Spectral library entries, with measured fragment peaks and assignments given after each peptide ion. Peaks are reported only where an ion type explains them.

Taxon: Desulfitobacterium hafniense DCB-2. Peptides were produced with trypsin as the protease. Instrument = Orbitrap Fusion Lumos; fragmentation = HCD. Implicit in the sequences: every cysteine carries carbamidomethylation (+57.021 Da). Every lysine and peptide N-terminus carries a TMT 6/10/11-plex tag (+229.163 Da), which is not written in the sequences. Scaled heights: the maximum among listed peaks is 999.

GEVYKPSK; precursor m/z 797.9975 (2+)
230.171 999 cleaved tag
259.198 22 a1
287.193 57 b1
359.251 24 y1-NH3
376.278 148 y1
388.242 156 a2
416.237 369 b2
455.321 31 internal KP
459.316 32 y4++
463.311 73 y2
487.311 176 a3
493.332 17 internal YK-CO
515.306 320 b3
518.319 42 b5++
521.333 33 internal YK
540.848 36 y5++
542.351 36 y3-H2O
560.364 761 y3
590.382 48 y6++
650.375 89 a4
678.370 276 b4
917.623 162 y4
1007.634 261 a5
1035.629 416 b5
1080.687 131 y5
1179.756 72 y6
1191.716 26 a7
1219.717 24 b7
P(correct): 99%

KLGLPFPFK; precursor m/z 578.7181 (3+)
120.081 28 F immonium
217.135 242 internal PF-CO
230.172 286 cleaved tag
245.130 96 internal PF
294.220 65 b1++
310.704 152 y3++
350.762 78 b2++
376.278 334 y1
379.273 598 b3++
384.239 21 y4++
435.816 507 b4++
484.342 95 b5++
523.348 260 y2
557.877 130 b6++
558.378 141 b6++ iso1
559.436 27 a1
587.432 91 b1
602.390 13 y3-H2O
620.401 999 y3
672.520 28 a2
700.518 47 b2
757.538 244 b3
767.470 154 y4
842.628 181 a4
864.523 296 y5
870.623 234 b4
967.673 17 b5
977.605 17 y6
1034.629 17 y7
1086.750 50 a6
1114.744 60 b6
1147.710 11 y8
P(correct): 99%

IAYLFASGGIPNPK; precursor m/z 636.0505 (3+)
120.081 252 F immonium
145.062 13 internal SG
184.109 100 internal PN-CO
202.083 46 internal SGG
212.104 265 internal PN
230.171 194 cleaved tag
237.169 24 y2++
273.120 17 internal ASGG
294.191 20 y3++
315.261 34 a1
334.203 21 y4-NH3++
342.718 21 y4++
343.256 78 b1
376.278 161 y1
386.298 30 a2
414.293 158 b2
419.260 42 y6-NH3++
473.331 999 y2
549.361 26 a3
577.358 359 b3
587.374 136 y3
662.448 35 a4
684.428 548 y4
690.443 642 b4
809.514 52 a5
837.511 339 b5
908.549 146 b6
995.581 52 b7
1034.595 51 b8-H2O
1052.603 74 b8
1109.625 277 b9
P(correct): 99%

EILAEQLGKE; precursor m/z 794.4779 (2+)
157.134 16 internal LA-CO
185.130 20 internal LA
199.182 25 internal IL-CO
201.088 33 internal AE
227.177 25 internal IL
230.172 914 cleaved tag
240.100 16 internal EQ-H2O
258.110 29 internal EQ
298.215 18 internal ILA
314.174 29 internal LAE
329.148 49 internal AEQ
331.221 384 a1
359.216 999 b1
415.291 35 internal GK
427.259 20 internal ILAE
442.233 37 internal LAEQ
444.306 281 a2
472.301 680 b2
505.323 152 y2
528.375 16 internal LGK
557.391 101 a3
562.345 426 y3
585.387 617 b3
628.431 45 a4
656.425 432 b4
675.430 295 y4
720.952 57 b9++
757.474 112 a5
767.460 14 b5-H2O
785.470 538 b5
803.490 211 y5
885.532 97 a6
895.517 15 b6-H2O
913.528 432 b6
932.534 204 y6
985.560 16 y7-H2O
986.545 15 y7-NH3
998.617 26 a7
1003.571 328 y7
1026.613 153 b7
1083.635 77 b8
1116.657 233 y8
1211.730 21 y9-H2O
1229.741 137 y9
P(correct): 99%

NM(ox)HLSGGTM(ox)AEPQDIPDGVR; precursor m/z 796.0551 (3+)
110.072 89 H immonium
158.094 48 y1-NH3
175.121 191 y1
226.120 122 internal PQ
230.172 259 cleaved tag
244.095 53 internal QD
314.660 101 b3++
331.212 999 y3
341.149 265 internal PQD
344.216 90 b1
371.203 64 b4++
414.720 81 b5++
427.255 78 b2-CH4SO
429.213 48 y4-NH3
446.240 244 y4
471.742 128 b7++
491.253 85 b2
513.260 263 b8-H2O++
522.264 87 b8++
526.264 60 y5-NH3
543.294 437 y5
564.315 199 b3-CH4SO
586.779 65 b9-H2O++
595.785 87 b9++
600.319 80 a3
628.313 232 b3
656.378 261 y6
677.401 89 b4-CH4SO
741.397 103 b4
771.406 176 y7
942.475 81 b7
996.518 631 y9
1126.568 82 b9-CH4SO
P(correct): 99%